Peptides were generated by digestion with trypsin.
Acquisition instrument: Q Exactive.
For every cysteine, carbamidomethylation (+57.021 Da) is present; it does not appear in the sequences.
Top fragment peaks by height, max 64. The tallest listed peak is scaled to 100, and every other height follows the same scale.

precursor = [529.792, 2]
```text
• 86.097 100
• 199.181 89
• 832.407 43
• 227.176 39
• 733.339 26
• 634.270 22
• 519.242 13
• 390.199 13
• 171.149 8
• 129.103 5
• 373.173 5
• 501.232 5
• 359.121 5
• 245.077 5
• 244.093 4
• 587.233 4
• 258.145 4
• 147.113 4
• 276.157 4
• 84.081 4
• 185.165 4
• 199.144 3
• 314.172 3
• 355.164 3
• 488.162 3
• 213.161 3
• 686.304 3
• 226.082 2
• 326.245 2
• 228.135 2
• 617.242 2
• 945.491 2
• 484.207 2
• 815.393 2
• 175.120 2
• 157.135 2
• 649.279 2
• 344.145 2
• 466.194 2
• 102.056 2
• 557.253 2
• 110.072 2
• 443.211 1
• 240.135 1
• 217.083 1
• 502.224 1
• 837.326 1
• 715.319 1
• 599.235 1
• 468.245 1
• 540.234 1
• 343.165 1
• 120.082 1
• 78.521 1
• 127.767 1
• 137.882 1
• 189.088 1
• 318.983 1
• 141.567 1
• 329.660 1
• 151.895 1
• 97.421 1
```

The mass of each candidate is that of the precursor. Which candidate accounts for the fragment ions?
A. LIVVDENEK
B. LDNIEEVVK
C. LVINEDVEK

Result: A, LIVVDENEK.

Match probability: 0.99
Peak annotations: y1 (147.113); y2 (276.157); y3 (390.199); y4 (519.242); y5 (634.270); y6 (733.339); y7 (832.407); y8 (945.491); b2 (227.176); b3 (326.245); y1-H2O (129.103); y2-H2O (258.145); y3-NH3 (373.173); y4-H2O (501.232); y5-NH3 (617.242); a2 (199.181); int(VV-CO) (171.149); int(IV-CO) (185.165); int(VV) (199.144); int(IV) (213.161); int(DE-CO) (217.083); int(EN-H2O) (226.082); int(EN) (244.093); int(DE) (245.077); int(VVD) (314.172); int(VDE) (344.145); int(DEN) (359.121); int(VVDE) (443.211); int(DENE) (488.162); imm K-NH3 (84.081); imm L/I (86.097); imm E (102.056)